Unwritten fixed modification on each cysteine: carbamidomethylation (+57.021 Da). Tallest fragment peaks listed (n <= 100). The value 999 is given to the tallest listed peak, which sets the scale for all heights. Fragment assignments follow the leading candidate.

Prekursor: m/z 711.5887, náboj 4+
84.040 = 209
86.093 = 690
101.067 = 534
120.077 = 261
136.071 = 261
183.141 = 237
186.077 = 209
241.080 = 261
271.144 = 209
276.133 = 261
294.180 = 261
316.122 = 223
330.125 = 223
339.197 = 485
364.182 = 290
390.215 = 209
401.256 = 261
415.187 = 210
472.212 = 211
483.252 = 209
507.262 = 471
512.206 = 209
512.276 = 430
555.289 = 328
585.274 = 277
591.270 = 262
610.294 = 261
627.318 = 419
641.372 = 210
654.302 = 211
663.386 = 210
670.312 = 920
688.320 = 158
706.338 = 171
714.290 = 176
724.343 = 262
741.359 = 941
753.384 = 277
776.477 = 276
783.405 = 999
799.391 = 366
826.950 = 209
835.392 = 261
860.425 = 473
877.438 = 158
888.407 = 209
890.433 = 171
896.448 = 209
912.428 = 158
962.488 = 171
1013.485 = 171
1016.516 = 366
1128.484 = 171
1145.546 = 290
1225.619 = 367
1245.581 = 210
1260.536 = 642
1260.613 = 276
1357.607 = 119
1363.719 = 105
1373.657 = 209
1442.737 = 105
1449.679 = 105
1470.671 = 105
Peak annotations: 507.262: y4, 670.312: y5 +Y, 783.405: y6 +I, 1245.581: y10, 1373.657: y11 +Q, 627.318: b5, 741.359: b6 +N, 1145.546: b9 +FQE, 1260.536: b10 +D, 1357.607: b11 +P, 1470.671: b12 +I, 610.294: b5-NH3, 724.343: b6-NH3, 1128.484: b9-NH3, 364.182: internal-IYS
Sequences that fit:
- RNLQDNFQEDPIQMSMIIYSCLK - probable, 90%
PTMs: only the fixed ones
Molecular formula: C122H195N33O39S3
Precursor error: -6.9 ppm
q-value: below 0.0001
From protein: Signal transducer and activator of transcription 1-alpha/beta (STAT1, P42224)
Residues: 88-110
Organism: Homo sapiens
Stretches of unproven order: R1-D5, F7-E9, M14-I17, S20-K23

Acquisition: The sample was taken from Homo sapiens. Deep one-shot shotgun proteome profiling of an adult human dermal fibroblast cell line using a two-meter monolithic silica C18 capillary column without prefractionation. Triplicate measurements were merged to build a customised protein database for a project on iPS cells. Digested with trypsin. Instrument of acquisition: TripleTOF 5600.